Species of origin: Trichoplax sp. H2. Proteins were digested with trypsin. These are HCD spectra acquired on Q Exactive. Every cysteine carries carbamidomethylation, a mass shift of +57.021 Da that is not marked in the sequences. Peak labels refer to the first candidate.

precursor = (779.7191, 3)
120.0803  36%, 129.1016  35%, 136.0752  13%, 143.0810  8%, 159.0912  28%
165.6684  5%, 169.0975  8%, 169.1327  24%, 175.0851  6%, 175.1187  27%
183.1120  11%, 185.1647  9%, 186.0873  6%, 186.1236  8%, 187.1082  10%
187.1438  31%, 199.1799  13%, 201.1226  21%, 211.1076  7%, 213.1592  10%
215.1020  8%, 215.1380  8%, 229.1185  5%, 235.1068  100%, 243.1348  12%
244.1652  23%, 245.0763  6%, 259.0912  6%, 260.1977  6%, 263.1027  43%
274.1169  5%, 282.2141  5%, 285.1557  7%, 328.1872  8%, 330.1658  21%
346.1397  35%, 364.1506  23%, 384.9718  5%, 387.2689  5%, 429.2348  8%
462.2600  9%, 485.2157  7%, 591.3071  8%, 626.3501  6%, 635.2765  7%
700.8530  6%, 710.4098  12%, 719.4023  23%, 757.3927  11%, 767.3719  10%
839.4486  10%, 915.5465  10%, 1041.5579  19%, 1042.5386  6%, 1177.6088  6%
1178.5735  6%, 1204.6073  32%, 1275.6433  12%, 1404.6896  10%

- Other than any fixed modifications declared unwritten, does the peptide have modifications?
  No modification to report.

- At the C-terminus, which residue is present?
  Arginine, R.

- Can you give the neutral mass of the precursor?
  2336.135 Da, obtained as 3 × (m/z − 1.00728).

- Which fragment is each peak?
  175.1187 = y1 | 387.2689 = y3 | 710.4098 = y5 | 839.4486 = y6 | 1041.5579 = y8 | 1204.6073 = y9 | 1275.6433 = y10 | 1404.6896 = y11 | 767.3719 = y12^2 | 263.1027 = b2 | 364.1506 = b3 | 346.1397 = b3-H2O | 235.1068 = a2 | 185.1647 = internal-VL-CO | 187.1082 = internal-DV-CO | 187.1438 = internal-TL-CO | 201.1226 = internal-LD-CO | 213.1592 = internal-VL | 215.1020 = internal-DV | 215.1380 = internal-TL | 229.1185 = internal-LD | 243.1348 = internal-LE | 259.0912 = internal-EE | 328.1872 = internal-LDV | 330.1658 = internal-TLD | 429.2348 = internal-TLDV | 120.0803 = F immonium | 136.0752 = Y immonium | 159.0912 = W immonium

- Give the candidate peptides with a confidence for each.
  DFTLDVLEEAYTTEHWLVR (confidence 0.99)

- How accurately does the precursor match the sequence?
  m/z calculated: 779.7181. Resulting error: +1.3 ppm.

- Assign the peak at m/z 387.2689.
  The annotation at m/z 387.2689 is y3, which stands for the last 3 residues (LVR), charge 1+.